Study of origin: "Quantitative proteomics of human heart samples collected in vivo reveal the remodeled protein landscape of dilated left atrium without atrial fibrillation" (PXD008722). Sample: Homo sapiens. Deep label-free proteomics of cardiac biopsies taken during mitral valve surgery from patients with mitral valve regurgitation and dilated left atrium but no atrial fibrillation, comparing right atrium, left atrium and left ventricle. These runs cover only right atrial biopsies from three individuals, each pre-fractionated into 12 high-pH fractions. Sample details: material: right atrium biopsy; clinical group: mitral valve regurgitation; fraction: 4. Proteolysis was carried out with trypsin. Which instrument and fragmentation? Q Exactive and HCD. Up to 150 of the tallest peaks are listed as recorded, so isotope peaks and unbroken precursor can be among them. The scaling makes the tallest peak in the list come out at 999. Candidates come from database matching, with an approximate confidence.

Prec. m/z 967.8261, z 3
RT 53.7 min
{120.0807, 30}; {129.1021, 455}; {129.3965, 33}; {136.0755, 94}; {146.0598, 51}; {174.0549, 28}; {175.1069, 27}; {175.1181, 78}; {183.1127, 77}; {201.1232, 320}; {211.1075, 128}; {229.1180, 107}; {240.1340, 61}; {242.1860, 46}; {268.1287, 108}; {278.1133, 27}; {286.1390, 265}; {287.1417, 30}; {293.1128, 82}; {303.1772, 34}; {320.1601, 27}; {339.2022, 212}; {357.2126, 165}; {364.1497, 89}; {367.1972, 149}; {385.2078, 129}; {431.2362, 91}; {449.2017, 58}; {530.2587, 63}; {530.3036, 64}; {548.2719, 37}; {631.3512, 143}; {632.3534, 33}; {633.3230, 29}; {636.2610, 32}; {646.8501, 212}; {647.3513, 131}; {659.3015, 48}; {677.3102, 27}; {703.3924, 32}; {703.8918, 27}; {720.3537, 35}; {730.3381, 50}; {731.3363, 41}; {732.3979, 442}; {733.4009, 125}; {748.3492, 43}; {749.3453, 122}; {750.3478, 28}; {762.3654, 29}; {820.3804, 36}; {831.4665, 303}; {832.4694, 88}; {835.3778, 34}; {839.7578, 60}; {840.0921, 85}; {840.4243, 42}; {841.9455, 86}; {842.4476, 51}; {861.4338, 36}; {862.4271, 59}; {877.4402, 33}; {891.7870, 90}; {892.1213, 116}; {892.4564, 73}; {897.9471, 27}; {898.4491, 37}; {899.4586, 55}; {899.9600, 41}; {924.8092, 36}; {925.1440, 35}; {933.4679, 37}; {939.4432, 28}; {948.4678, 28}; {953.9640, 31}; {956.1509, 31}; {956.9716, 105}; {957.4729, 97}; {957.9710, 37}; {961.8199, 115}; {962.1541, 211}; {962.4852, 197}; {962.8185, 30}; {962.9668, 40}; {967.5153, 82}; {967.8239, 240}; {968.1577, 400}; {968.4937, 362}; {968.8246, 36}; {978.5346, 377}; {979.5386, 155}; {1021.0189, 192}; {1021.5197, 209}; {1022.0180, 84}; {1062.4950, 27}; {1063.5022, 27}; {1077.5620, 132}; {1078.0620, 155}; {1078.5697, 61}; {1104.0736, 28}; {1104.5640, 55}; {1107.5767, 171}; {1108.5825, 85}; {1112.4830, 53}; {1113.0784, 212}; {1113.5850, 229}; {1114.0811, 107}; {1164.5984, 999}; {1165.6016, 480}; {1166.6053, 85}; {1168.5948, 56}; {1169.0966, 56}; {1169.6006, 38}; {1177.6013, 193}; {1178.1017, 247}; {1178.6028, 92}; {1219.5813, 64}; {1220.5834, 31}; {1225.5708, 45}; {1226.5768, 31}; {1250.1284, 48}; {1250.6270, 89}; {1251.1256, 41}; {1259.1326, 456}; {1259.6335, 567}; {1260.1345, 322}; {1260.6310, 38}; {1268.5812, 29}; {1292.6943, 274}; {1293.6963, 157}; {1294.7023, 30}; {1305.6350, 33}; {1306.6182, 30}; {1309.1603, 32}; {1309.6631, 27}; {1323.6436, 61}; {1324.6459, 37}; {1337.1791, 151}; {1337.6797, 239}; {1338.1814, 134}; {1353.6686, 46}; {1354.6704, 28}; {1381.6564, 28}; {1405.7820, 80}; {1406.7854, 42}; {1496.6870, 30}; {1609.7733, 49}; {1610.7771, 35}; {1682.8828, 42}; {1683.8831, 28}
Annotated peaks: 120.0807 -> immonium F, 136.0755 -> immonium Y, 175.1181 -> y1, 201.1232 -> a2, 211.1075 -> b2-H2O, 229.1180 -> b2, 242.1860 -> int. LK, 268.1287 -> b3-H2O, 278.1133 -> int. SW[Trp->Kynurenin], 286.1390 -> b3, 287.1417 -> b3 13C, 293.1128 -> int. YE, 303.1772 -> y2, 320.1601 -> int. GVY, 357.2126 -> a4, 364.1497 -> int. YEA, 367.1972 -> b4-H2O, 385.2078 -> b4, 431.2362 -> y3, 449.2017 -> int. GVYE, 530.2587 -> b5-H2O, 530.3036 -> y4, 548.2719 -> b5, 631.3512 -> y5, 632.3534 -> y5 13C, 646.8501 -> y11 2+, 647.3513 -> y11 2+ 13C, 659.3015 -> b6-H2O, 677.3102 -> b6, 703.3924 -> y12 2+, 703.8918 -> y12 2+ 13C, 720.3537 -> a7, 730.3381 -> b7-H2O, 731.3363 -> b7-H2O 13C, 732.3979 -> y6, 733.4009 -> y6 13C, 748.3492 -> b7, 831.4665 -> y7, 832.4694 -> y7 13C, 841.9455 -> y14 2+, 842.4476 -> y14 2+ 13C, 861.4338 -> b8, 891.7870 -> y23 3+, 892.1213 -> y23 3+ 13C, 892.4564 -> y23 3+ 13C2, 897.9471 -> b16 2+, 898.4491 -> b16 2+ 13C, 899.4586 -> y15 2+, 899.9600 -> y15 2+ 13C, 924.8092 -> y24 3+, 925.1440 -> y24 3+ 13C, 948.4678 -> y16-NH3 2+, 953.9640 -> b17-NH3 2+, 956.9716 -> y16 2+, 957.4729 -> y16 2+ 13C, 957.9710 -> y16 2+ 13C2, 961.8199 -> precursor-H2O 3+, 962.1541 -> precursor-H2O 3+ 13C, 962.4852 -> precursor-H2O 3+ 13C2, 962.8185 -> precursor-H2O 3+ 13C3, 967.8239 -> precursor 3+, 968.1577 -> precursor 3+ 13C, 968.4937 -> precursor 3+ 13C2, 968.8246 -> precursor 3+ 13C3, 978.5346 -> y8, 979.5386 -> y8 13C, 1021.0189 -> y17 2+, 1021.5197 -> y17 2+ 13C, 1022.0180 -> y17 2+ 13C2, 1077.5620 -> y18 2+, 1078.0620 -> y18 2+ 13C, 1078.5697 -> y18 2+ 13C2, 1104.0736 -> y19-H2O 2+, 1104.5640 -> b10, 1107.5767 -> y9, 1108.5825 -> y9 13C, 1113.0784 -> y19 2+, 1113.5850 -> y19 2+ 13C, 1114.0811 -> y19 2+ 13C2, 1164.5984 -> y10, 1165.6016 -> y10 13C, 1166.6053 -> y10 13C2, 1168.5948 -> y20-H2O 2+, 1169.0966 -> y20-H2O 2+ 13C, 1169.6006 -> y20-H2O 2+ 13C2, 1177.6013 -> y20 2+, 1178.1017 -> y20 2+ 13C, 1178.6028 -> y20 2+ 13C2, 1219.5813 -> b11, 1220.5834 -> b11 13C, 1250.1284 -> y21-H2O 2+, 1250.6270 -> y21-NH3 2+, 1251.1256 -> y21-NH3 2+ 13C, 1259.1326 -> y21 2+, 1259.6335 -> y21 2+ 13C, 1260.1345 -> y21 2+ 13C2, 1260.6310 -> y21 2+ 13C3, 1292.6943 -> y11, 1293.6963 -> y11 13C, 1294.7023 -> y11 13C2, 1306.6182 -> b12, 1337.1791 -> y23 2+, 1337.6797 -> y23 2+ 13C, 1338.1814 -> y23 2+ 13C2, 1405.7820 -> y12, 1406.7854 -> y12 13C, 1496.6870 -> b13, 1609.7733 -> b14, 1610.7771 -> b14 13C, 1682.8828 -> y14, 1683.8831 -> y14 13C
Potential peptides:
#1 EVGVYEALKDDSW[Trp->Kynurenin]LKGEFVTTVQQR | 0.90
Calculated mass: 2900.4556 Da
Precursor mass error: +0.3 ppm
Explained intensity: 86%
Cleavages seen: 24 of 24
Protein: Malate dehydrogenase, cytoplasmic (MDH1, P40925)
Organism: Homo sapiens
Neutral mass: 2900.456 Da
Residues the ladder does not order: none